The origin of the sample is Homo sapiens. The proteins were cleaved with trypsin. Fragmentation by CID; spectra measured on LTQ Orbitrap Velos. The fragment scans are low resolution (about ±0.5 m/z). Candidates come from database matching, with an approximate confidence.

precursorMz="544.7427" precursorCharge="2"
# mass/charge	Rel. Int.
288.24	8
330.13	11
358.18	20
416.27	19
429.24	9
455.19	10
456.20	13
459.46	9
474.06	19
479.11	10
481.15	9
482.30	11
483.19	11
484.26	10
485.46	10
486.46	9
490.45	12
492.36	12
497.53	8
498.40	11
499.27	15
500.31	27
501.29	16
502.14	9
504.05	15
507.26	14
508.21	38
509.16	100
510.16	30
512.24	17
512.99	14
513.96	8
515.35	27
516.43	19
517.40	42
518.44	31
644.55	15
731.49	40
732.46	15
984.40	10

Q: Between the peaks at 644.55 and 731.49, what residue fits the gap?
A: The gap amounts to 86.94; the matching residue is serine (S) at residue mass 87.03.

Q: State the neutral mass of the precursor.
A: Subtract 1.00728 from the m/z and multiply the result by 2: 1087.471 Da.

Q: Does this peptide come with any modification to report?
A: Yep: phosphorylation on Y2.

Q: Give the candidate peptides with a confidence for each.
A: NY[+79.9663]SEVQIR
ID confidence: 0.99
Runners-up: none found

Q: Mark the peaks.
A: 731.49 (y6); 515.35 (y4); 358.18 (b2); 416.27 (y3); 732.46 (y6+i); 644.55 (y5); 498.40 (y4-NH3); 330.13 (a2); 288.24 (y2); 497.53 (y4-H2O)

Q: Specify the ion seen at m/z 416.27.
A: The peak at m/z 416.27 is the ion y3, which here means the last 3 residues (QIR), charge 1+.

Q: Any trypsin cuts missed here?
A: No missed cleavages.

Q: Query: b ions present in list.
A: b2.